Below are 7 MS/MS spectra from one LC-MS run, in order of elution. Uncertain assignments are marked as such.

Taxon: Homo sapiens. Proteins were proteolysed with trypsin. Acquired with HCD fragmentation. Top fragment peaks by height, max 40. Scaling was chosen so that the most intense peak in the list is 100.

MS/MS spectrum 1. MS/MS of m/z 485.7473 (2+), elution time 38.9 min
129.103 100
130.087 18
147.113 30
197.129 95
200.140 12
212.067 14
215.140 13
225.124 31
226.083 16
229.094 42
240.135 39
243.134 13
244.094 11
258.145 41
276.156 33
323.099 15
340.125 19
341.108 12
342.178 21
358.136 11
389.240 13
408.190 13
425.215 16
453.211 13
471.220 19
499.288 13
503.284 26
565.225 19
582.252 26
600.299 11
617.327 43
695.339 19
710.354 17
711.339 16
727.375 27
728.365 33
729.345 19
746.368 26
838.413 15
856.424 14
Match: [-17.0265]-QLENNIEK
Confidence: confident, 99%
Identified fragments:
147.113 → y1
276.156 → y2
389.240 → y3
503.284 → y4
617.327 → y5
746.368 → y6
225.124 → b2
582.252 → b5
695.339 → b6
129.103 → y1-H2O
130.087 → y1-NH3
258.145 → y2-H2O
600.299 → y5-NH3
728.365 → y6-H2O
729.345 → y6-NH3
565.225 → b5-NH3
197.129 → a2
215.140 → int LE-CO
226.083 → int EN-H2O
229.094 → int NN
243.134 → int LE
244.094 → int EN
340.125 → int ENN-H2O
342.178 → int NNI
358.136 → int ENN
471.220 → int LENN

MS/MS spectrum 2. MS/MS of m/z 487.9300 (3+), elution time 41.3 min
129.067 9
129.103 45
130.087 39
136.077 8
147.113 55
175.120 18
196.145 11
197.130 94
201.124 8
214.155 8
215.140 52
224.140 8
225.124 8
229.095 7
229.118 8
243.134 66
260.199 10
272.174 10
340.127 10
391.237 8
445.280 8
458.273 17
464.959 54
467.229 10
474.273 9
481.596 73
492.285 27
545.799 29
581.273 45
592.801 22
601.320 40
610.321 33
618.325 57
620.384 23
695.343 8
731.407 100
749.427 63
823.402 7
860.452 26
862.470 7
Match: QLENNIEKTMIK isolated at M+1
Confidence: tentative, 55%
Runners-up: Q[+0.9840]LENNIEKTMIK (doubtful, 30%)
A deamidated peptide is hard to tell from a heavier isotope of the unmodified one.
Identified fragments for the leading candidate:
147.113 → y1
260.199 → y2
391.237 → y3
492.285 → y4
620.384 → y5
749.427 → y6
545.799 → y9(2+)
610.321 → y10(2+)
129.103 → y1-H2O
130.087 → y1-NH3
474.273 → y4-H2O
731.407 → y6-H2O
601.320 → y10-H2O(2+)
224.140 → b2-H2O
225.124 → b2-NH3
467.229 → b4-H2O
581.273 → b5-H2O
695.343 → b6-NH3
823.402 → b7-H2O
214.155 → a2
481.596 → prec-H2O(3+)
215.140 → int LE-CO
229.095 → int NN
243.134 → int LE

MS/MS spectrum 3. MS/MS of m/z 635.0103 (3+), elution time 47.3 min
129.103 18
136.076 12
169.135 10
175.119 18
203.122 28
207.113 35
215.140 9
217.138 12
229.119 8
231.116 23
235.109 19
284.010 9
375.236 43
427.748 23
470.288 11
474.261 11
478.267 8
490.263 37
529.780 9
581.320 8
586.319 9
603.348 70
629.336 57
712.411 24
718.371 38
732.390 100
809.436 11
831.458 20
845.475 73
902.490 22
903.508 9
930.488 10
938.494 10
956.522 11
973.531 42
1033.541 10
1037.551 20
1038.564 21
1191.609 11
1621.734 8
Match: RGQKLESMQLELDSLR
Confidence: confident, 99%
Identified fragments:
175.119 → y1
375.236 → y3
490.263 → y4
603.348 → y5
732.390 → y6
845.475 → y7
973.531 → y8
1191.609 → y10
470.288 → b4
712.411 → b6
930.488 → b8
529.780 → b9(2+)
586.319 → b10(2+)
478.267 → y8-H2O(2+)
902.490 → a8
629.336 → prec-NH3(3+)
229.119 → int LD

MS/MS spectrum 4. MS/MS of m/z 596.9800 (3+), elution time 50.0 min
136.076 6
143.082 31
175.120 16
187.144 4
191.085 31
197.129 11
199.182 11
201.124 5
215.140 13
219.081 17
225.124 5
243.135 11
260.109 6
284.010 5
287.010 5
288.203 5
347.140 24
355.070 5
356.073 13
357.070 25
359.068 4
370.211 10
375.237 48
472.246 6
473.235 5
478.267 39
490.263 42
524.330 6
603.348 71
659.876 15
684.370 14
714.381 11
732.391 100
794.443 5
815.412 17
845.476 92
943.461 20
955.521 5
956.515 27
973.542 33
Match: [+42.0106]-GQKLESMQLELDSLR
Confidence: confident, 99%
Identified fragments:
175.120 → y1
288.203 → y2
375.237 → y3
490.263 → y4
603.348 → y5
732.391 → y6
845.476 → y7
973.542 → y8
473.235 → y4-NH3
714.381 → y6-H2O
955.521 → y8-H2O
956.515 → y8-NH3
478.267 → y8-H2O(2+)
191.085 → int SM-CO
201.124 → int SL
215.140 → int LE-CO
219.081 → int SM
225.124 → int LE-H2O
243.135 → int LE
260.109 → int MQ
347.140 → int SMQ

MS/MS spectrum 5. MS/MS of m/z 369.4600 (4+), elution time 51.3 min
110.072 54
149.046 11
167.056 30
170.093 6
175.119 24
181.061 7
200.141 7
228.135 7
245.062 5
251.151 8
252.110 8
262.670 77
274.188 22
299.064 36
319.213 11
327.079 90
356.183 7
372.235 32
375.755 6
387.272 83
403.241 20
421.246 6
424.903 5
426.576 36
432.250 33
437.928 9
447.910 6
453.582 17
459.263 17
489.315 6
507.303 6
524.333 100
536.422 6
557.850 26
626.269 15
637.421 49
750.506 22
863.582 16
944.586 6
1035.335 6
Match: VNM[+15.9949]HNLLIHLVR
Confidence: fairly confident, 90%
Identified fragments:
175.119 → y1
274.188 → y2
387.272 → y3
524.333 → y4
262.670 → y4(2+)
637.421 → y5
319.213 → y5(2+)
750.506 → y6
375.755 → y6(2+)
863.582 → y7
489.315 → y8(2+)
557.850 → y9(2+)
372.235 → y9(3+)
421.246 → y10(3+)
459.263 → y11(3+)
507.303 → y4-NH3
200.141 → int NL-CO
228.135 → int NL
251.151 → int IH
252.110 → int HN
110.072 → H immonium

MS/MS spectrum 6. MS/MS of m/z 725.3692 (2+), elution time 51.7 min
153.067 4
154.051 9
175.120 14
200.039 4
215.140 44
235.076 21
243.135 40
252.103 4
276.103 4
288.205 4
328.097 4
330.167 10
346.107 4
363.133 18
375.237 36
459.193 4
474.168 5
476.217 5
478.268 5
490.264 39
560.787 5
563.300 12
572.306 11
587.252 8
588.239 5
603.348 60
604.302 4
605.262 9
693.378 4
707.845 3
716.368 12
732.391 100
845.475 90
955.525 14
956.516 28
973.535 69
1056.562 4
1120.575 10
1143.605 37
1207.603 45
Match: LESM[+15.9949]QLELDSLR
Confidence: confident, 99%
Identified fragments:
175.120 → y1
288.205 → y2
375.237 → y3
490.264 → y4
603.348 → y5
732.391 → y6
845.475 → y7
973.535 → y8
1120.575 → y9
560.787 → y9(2+)
1207.603 → y10
604.302 → y10(2+)
243.135 → b2
330.167 → b3
605.262 → b5
955.525 → y8-H2O
956.516 → y8-NH3
478.268 → y8-H2O(2+)
1143.605 → y10-CH4SO
572.306 → y10-CH4SO(2+)
459.193 → b4-H2O
587.252 → b5-H2O
588.239 → b5-NH3
215.140 → a2
716.368 → prec-H2O(2+)
235.076 → int SM[+15.9949]
276.103 → int M[+15.9949]Q
363.133 → int SM[+15.9949]Q
476.217 → int SM[+15.9949]QL

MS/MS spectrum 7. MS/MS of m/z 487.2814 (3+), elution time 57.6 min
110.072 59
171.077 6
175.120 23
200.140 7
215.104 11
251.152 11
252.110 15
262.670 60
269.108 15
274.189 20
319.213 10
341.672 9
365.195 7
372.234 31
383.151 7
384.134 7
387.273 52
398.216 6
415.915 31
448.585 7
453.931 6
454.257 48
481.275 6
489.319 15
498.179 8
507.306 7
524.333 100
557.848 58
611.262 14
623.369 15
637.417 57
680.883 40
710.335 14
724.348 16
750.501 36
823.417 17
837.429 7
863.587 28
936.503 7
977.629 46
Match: VN[+0.9840]MHNLLIHLVR
Confidence: confident, 99%
Identified fragments:
175.120 → y1
274.189 → y2
387.273 → y3
524.333 → y4
262.670 → y4(2+)
637.417 → y5
319.213 → y5(2+)
750.501 → y6
863.587 → y7
977.629 → y8
489.319 → y8(2+)
557.848 → y9(2+)
372.234 → y9(3+)
623.369 → y10(2+)
415.915 → y10(3+)
680.883 → y11(2+)
454.257 → y11(3+)
215.104 → b2
710.335 → b6
823.417 → b7
936.503 → b8
507.306 → y4-NH3
481.275 → prec-H2O(3+)
251.152 → int IH
252.110 → int HN
269.108 → int MH
365.195 → int HNL
383.151 → int MHN
384.134 → int N[+0.9840]MH
498.179 → int N[+0.9840]MHN
110.072 → H immonium